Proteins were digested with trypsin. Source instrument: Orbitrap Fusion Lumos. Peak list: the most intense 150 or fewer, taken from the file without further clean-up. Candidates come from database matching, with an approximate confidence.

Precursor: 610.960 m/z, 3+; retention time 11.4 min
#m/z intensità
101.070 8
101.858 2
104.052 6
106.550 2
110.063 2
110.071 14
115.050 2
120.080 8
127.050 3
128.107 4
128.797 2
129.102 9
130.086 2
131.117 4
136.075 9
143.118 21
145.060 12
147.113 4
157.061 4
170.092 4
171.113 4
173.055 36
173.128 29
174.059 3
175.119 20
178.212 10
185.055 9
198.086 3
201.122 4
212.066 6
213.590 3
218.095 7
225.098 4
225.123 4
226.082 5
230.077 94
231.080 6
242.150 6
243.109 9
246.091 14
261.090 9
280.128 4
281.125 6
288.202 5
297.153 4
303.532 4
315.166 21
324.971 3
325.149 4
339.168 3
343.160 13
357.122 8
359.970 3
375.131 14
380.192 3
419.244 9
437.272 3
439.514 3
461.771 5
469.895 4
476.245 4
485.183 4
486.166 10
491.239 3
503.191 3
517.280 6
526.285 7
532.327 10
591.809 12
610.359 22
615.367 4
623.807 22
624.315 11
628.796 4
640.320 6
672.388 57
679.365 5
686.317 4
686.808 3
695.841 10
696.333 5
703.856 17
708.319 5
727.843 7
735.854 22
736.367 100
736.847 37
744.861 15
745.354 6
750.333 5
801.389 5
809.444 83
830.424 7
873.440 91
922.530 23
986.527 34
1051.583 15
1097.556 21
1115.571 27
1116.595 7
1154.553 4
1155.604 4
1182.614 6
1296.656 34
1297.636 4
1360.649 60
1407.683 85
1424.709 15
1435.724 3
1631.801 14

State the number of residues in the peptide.
16 residues in total.

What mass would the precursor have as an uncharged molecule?
1829.858 Da, from (m/z − 1.00728) × 3.

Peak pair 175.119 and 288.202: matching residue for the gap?
The gap comes to 113.083. The residue that fits is leucine or isoleucine (L/I), residue mass 113.084.

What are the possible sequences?
- DGGLQNMELHGM(+15.99)IMLR (0.99)

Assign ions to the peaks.
Q immonium at 101.070; M immonium at 104.052; H immonium at 110.071; a2 at 145.060; b2 at 173.055; b2 13C at 174.059; y1 at 175.119; b3-H2O at 212.066; b3 at 230.077; b3 13C at 231.080; y2 at 288.202; a4 at 315.166; b4-H2O at 325.149; b4 at 343.160; int(NME-H2O) at 357.122; int(NME) at 375.131; int(ELH) at 380.192; y3 at 419.244; int(QNME) at 503.191; y4 at 532.327; y10-CH4SO++ at 591.809; y5-CH4SO at 615.367; y10++ at 623.807; y6-CH4SO at 672.388; y5 at 679.365; y12-H2O++ at 735.854; y12++ at 744.861; y7-CH4SO at 809.444; y7 at 873.440; y8-CH4SO at 922.530; y8 at 986.527; y9-H2O at 1097.556; y9 at 1115.571; y10-CH4SO at 1182.614; y11-CH4SO at 1296.656; y11 at 1360.649; y12-CH4SO at 1424.709

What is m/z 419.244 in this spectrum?
Ion y3 is the peak at m/z 419.244: the last 3 residues (MLR), charge 1+.